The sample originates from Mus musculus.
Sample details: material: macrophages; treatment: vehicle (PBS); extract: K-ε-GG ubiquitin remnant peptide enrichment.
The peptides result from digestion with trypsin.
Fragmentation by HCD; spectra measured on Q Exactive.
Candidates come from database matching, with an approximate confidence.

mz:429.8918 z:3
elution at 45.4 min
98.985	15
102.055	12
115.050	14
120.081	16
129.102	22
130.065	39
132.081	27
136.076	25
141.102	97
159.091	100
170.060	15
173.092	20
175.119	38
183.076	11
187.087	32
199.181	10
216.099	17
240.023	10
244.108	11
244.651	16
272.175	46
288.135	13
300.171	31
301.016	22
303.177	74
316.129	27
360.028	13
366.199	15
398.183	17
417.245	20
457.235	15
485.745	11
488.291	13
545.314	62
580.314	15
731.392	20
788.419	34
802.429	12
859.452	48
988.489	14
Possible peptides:
* LWEAGWK[GG]QR, probability 0.99
Modifications: a diglycine remnant of ubiquitin on K7
Molecular formula: C59H86N18O15
Precursor error: +1.2 ppm
Explained intensity: 52%
Backbone bonds with an ion: 7 of 8
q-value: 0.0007
Protein: 5'-3' exoribonuclease 2 (Xrn2, Q9DBR1)
Protein positions: 511-519
Taxon: Mus musculus
Measured neutral mass: 1286.654 Da
What each peak is: 102.055 immonium E; 159.091 immonium W; 175.119 y1; 244.108 internal GW; 272.175 a2; 288.135 internal WE-CO; 300.171 b2; 303.177 y2; 316.129 internal WE; 366.199 y4^2+; 485.745 y7-H2O^2+; 545.314 y3; 731.392 y4; 788.419 y5; 859.452 y6; 988.489 y7